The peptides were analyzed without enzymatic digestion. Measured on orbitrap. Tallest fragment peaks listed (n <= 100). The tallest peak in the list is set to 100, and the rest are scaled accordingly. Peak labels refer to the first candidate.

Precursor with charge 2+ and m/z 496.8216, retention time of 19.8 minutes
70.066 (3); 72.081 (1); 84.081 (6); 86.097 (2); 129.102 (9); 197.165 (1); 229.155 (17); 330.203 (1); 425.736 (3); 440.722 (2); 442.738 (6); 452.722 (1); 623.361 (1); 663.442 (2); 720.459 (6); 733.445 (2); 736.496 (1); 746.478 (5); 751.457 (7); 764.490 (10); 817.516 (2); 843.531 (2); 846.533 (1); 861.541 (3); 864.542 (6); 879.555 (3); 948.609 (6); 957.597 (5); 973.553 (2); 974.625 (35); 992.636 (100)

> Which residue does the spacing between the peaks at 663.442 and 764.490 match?
With a residue mass of 101.048, threonine (T) matches the gap of 101.048.

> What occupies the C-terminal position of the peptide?
L/I, leucine or isoleucine.

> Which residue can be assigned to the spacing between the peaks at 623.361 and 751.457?
A difference of 128.096 is observed; it matches lysine (K), residue mass 128.095.

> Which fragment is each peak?
- y2 +PL, 229.155
- y3 +T, 330.203
- y5 +RH, 623.361
- y6 +K, 751.457
- y7 +I, 864.542
- b5, 663.442
- b6 +T, 764.490
- b7 +P, 861.541
- y6-H2O, 733.445
- y7-H2O, 846.533
- b6-H2O, 746.478
- b7-H2O, 843.531
- a6, 736.496
- parent, 992.636
- immonium P, 70.066
- immonium K-NH3, 84.081
- immonium L/I, 86.097

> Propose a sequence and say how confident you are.
* KIKRHTPL (near certain)

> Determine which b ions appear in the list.
b5, b6 and b7.

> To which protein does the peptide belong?
Small ubiquitin-related modifier 3 (SUMO3, P55854), residues 32 to 39; the same sequence is also encoded elsewhere (other genes: 1).